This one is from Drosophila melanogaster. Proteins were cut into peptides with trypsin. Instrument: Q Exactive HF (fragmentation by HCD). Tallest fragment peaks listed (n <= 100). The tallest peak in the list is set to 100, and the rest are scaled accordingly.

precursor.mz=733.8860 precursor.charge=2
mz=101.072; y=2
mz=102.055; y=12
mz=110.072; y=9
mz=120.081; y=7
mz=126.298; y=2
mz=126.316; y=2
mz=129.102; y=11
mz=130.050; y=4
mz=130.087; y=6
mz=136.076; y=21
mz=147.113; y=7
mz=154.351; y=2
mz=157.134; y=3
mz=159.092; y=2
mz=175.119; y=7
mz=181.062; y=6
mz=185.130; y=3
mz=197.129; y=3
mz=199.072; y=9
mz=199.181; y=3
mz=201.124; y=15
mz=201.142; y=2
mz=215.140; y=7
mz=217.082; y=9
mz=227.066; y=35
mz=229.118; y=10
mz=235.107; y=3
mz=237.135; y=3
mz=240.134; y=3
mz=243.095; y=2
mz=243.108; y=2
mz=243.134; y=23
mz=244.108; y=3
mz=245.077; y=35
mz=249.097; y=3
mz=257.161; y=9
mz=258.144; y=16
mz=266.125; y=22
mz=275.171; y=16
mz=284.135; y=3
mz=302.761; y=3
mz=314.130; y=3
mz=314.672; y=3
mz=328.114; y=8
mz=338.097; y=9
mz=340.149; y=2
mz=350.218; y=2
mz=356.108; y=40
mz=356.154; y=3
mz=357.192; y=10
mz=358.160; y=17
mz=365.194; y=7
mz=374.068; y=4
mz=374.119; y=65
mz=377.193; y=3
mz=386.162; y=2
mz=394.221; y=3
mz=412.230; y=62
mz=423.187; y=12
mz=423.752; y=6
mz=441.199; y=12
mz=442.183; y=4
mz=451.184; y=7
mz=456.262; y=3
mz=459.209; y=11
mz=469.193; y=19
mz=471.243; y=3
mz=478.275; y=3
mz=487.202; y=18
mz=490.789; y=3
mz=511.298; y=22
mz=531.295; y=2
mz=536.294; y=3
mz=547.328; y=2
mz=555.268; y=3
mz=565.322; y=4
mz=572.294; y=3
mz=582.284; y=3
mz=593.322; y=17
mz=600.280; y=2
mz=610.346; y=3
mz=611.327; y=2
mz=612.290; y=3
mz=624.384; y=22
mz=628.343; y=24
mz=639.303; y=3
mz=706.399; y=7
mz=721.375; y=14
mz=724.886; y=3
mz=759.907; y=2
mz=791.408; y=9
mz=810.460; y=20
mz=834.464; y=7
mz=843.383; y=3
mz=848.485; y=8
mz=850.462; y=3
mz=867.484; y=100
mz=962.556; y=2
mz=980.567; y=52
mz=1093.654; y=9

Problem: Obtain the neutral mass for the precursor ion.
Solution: The neutral mass is 1465.757 Da, from (m/z − 1.00728) × 2.

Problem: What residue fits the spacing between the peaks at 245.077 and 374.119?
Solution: With a residue mass of 129.043, glutamate (E) matches the gap of 129.042.

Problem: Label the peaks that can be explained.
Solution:
  147.11 y1 +K
  275.17 y2 +Q
  412.23 y3 +H
  511.30 y4 +V
  624.38 y5 +L
  810.46 y6 +W
  867.48 y7 +G
  980.57 y8 +L
  490.79 y8++
  1093.65 y9 +L
  547.33 y9++
  245.08 b2 +ED
  374.12 b3 +E
  487.20 b4 +L
  843.38 b7 +LGW
  129.10 y1-H2O
  130.09 y1-NH3
  257.16 y2-H2O
  258.14 y2-NH3
  394.22 y3-H2O
  850.46 y7-NH3
  227.07 b2-H2O
  356.11 b3-H2O
  469.19 b4-H2O
  639.30 b6-H2O
  102.06 a1
  217.08 a2
  459.21 a4
  724.89 p-H2O++
  215.14 int. EL-CO
  237.14 int. VH
  243.13 int. EL
  244.11 int. GW
  266.13 int. HQ
  340.15 int. DEL-H2O
  350.22 int. LVH
  357.19 int. LGW
  358.16 int. DEL
  365.19 int. VHQ
  456.26 int. GWLV
  471.24 int. DELL
  478.28 int. LVHQ
  536.29 int. WLVH
  101.07 immonium Q
  110.07 immonium H
  159.09 immonium W

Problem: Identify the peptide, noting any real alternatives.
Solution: EDELLGWLVHQK
Match confidence: very high

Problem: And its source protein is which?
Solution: Hulk, isoform F (hlk, E1JGY6), residues 577 to 588.

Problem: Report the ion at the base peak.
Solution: Assignment for m/z 867.484: y7, i.e. the last 7 residues (GWLVHQK), charge 1+.